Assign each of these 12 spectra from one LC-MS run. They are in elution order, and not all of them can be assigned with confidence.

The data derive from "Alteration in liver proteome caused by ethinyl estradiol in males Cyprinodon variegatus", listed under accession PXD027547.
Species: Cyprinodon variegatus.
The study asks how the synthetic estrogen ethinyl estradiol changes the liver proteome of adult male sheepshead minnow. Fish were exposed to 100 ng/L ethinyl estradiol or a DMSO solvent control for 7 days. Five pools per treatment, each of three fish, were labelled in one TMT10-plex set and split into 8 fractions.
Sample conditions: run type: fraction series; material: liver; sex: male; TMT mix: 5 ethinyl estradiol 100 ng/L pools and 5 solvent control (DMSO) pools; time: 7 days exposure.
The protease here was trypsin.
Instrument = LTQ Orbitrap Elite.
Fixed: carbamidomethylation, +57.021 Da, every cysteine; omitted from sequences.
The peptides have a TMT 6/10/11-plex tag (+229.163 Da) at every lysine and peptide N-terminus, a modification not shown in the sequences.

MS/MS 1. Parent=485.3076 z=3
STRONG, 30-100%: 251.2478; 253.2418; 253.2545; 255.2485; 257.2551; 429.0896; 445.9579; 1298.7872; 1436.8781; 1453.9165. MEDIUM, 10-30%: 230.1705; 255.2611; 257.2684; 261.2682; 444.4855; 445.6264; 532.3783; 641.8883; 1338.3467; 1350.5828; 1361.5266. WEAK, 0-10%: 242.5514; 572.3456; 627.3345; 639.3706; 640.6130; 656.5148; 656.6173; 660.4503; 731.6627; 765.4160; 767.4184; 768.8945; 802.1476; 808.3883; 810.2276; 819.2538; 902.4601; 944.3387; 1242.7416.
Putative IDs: no peptide assigned

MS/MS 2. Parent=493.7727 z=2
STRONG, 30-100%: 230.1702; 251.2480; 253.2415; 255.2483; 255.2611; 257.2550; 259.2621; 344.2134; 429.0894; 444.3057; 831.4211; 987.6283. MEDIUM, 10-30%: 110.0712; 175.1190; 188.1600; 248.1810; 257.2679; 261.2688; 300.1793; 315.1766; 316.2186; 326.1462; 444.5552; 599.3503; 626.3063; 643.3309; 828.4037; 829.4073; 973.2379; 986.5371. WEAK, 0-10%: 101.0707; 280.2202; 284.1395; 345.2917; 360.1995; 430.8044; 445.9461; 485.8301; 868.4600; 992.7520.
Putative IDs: none found

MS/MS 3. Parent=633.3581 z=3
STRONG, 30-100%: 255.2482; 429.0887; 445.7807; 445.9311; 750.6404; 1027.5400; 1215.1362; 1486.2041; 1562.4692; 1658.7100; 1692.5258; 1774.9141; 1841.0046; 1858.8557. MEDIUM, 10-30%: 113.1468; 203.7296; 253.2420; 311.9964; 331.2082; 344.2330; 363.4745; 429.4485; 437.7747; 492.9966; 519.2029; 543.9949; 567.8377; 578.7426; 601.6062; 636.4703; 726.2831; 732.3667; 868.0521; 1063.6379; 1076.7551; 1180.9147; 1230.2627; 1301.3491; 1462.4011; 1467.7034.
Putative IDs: no peptide assigned

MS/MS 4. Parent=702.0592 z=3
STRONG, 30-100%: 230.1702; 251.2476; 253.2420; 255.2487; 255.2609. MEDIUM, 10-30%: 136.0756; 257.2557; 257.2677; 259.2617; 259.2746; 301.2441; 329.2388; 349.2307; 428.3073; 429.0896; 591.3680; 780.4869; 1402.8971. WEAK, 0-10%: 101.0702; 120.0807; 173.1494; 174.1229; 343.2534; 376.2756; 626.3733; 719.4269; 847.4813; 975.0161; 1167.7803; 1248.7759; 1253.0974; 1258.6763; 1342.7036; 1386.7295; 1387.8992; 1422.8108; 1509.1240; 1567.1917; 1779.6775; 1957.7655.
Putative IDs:
  VVYQQFTNDKFTR (0.90)
Elemental formula: C91[13C]8H152N22[15N]2O26
Backbone bonds with an ion: 6 of 12
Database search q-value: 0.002
Species: Cyprinodon variegatus
Order taken from the database: F6-D9, K10-R13
Interpreted peaks: cleaved tag = 230.1702 | y4 = 780.4869 | b1 = 329.2388 | b2 = 428.3073 | b3 = 591.3680 | Imm-Y = 136.0756 | a1 = 301.2441 | Imm-F = 120.0807 | b4 = 719.4269 | Imm-Q = 101.0702 | b5 = 847.4813

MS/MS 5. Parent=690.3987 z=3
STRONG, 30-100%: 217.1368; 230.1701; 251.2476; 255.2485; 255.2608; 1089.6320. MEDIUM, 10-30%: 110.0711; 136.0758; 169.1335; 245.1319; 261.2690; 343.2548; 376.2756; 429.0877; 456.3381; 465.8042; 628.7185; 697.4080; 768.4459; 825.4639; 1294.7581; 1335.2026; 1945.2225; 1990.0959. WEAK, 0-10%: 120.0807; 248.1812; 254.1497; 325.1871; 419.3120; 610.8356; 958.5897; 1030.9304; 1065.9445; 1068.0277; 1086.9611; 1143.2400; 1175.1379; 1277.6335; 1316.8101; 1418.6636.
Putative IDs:
  LKEEMMIQMTK (0.80)
Interpreted peaks: cleaved tag = 230.1701 | b5 = 1089.6320 | y1 = 376.2756 | b1 = 343.2548 | b6++ = 610.8356 | b4 = 958.5897

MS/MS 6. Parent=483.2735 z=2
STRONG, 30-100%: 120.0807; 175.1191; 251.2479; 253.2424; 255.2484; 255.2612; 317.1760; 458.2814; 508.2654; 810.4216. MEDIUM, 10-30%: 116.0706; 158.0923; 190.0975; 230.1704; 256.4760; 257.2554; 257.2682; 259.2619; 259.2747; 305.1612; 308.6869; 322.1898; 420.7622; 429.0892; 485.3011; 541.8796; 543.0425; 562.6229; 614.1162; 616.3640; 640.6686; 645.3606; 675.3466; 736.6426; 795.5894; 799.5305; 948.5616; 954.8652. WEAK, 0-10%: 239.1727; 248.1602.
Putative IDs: unknown

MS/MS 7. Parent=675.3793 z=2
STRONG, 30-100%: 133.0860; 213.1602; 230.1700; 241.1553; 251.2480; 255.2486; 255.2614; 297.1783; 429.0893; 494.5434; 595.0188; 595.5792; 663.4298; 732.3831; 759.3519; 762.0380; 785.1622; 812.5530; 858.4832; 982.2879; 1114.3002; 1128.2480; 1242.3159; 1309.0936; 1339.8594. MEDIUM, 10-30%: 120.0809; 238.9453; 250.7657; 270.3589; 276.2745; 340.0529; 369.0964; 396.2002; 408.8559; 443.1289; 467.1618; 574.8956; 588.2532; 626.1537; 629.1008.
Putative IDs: no peptide assigned

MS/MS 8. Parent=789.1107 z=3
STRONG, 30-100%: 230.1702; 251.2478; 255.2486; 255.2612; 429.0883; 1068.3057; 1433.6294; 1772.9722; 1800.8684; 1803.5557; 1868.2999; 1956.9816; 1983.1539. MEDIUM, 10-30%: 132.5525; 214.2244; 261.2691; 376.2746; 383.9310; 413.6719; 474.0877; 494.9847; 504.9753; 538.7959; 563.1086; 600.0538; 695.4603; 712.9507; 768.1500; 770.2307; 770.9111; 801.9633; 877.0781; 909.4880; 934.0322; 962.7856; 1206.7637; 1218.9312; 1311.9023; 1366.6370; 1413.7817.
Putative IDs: none found

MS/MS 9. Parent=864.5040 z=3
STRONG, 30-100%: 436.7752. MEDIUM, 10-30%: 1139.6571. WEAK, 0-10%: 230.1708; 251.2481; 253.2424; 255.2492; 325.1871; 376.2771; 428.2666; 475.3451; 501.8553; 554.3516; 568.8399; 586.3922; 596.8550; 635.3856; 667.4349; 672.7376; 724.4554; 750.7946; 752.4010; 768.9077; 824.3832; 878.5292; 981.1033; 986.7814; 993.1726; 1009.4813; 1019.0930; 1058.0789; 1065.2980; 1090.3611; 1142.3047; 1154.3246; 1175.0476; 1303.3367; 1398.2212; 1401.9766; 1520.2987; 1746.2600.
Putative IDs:
  VPQLGPGLGISGFPPENNLVK (0.90)
Elemental formula: C114[13C]8H197N27[15N]2O32
Backbone bonds with an ion: 7 of 20
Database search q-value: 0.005
Order taken from the database: V1-Q3, P6-G7, L8-F13, P14-L19
Interpreted peaks: y8 = 1139.6571 | b5 = 724.4554 | y1 = 376.2771 | y2 = 475.3451 | b7 = 878.5292 | cleaved tag = 230.1708 | b4 = 667.4349 | b3 = 554.3516

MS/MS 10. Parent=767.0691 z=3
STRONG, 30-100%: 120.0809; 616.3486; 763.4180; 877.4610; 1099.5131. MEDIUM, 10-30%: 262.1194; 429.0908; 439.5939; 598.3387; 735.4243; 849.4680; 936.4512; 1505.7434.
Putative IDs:
  TSPTFNPLLYALGNENYR (0.90)
Elemental formula: C102[13C]4H160N25[15N]O31
Backbone bonds with an ion: 5 of 17
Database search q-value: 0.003
Species: Cyprinodon variegatus
Order taken from the database: T1-T4, P7-L9, A11-R18
Interpreted peaks: b6 = 877.4610 | b5 = 763.4180 | y9 = 1099.5131 | b4 = 616.3486 | Imm-F = 120.0809 | y8 = 936.4512 | b4-H2O = 598.3387 | a5 = 735.4243 | a6 = 849.4680 | int FN = 262.1194

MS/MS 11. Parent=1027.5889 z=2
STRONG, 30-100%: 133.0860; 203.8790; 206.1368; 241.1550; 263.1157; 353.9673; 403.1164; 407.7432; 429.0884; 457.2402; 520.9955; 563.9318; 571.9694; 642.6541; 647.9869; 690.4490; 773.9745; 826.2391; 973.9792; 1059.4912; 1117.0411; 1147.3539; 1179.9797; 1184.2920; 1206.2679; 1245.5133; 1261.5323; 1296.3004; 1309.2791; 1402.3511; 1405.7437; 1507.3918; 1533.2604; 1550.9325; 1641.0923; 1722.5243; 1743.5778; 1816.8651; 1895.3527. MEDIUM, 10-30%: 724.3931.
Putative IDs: no confident match

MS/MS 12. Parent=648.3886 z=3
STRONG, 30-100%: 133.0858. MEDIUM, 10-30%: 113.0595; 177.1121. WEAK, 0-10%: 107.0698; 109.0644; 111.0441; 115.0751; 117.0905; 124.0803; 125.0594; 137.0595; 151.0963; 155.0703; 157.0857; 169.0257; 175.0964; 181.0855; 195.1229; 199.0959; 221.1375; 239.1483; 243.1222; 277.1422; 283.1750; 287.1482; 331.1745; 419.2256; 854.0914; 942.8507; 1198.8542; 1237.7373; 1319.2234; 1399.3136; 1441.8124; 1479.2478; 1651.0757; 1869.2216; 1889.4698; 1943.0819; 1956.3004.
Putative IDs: not identified